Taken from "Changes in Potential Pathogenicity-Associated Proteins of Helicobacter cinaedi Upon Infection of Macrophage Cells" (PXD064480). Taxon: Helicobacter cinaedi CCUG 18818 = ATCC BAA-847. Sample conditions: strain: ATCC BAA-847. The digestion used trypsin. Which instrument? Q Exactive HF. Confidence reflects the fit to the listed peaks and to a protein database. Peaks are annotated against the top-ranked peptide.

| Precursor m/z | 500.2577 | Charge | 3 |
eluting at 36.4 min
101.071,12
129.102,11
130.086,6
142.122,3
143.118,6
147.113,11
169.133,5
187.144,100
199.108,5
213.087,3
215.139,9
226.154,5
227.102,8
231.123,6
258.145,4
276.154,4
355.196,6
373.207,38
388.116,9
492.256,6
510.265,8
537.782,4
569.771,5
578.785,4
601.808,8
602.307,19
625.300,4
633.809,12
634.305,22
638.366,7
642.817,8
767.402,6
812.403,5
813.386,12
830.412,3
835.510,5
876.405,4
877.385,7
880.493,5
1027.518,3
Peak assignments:
101.071 Q immonium
129.102 y1-H2O
130.086 y1-NH3
147.113 y1
187.144 a2
199.108 internal PE-CO
215.139 b2
227.102 internal PE
258.145 y2-H2O
276.154 y2
355.196 y3-H2O
373.207 y3
492.256 y4-H2O
510.265 y4
578.785 y9^2+
633.809 y10-H2O^2+
634.305 y10-NH3^2+
638.366 y5
642.817 y10^2+
767.402 y6
880.493 y7
1027.518 y8
Call: TLQEM(ox)LEKHPEK
Reliability: 0.99
Competing matches: none found
Theoretical neutral mass: 1497.7497 Da; Precursor mass error: +1.0 ppm; Bonds covered: 10 of 11; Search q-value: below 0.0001; Protein: Large ribosomal subunit protein uL13 (rplM, A0AAI8QGS1); Protein positions: 89-100; Organism: Helicobacter cinaedi; Precursor neutral mass: 1497.751 Da; Residues whose order the peaks leave open: T1-L2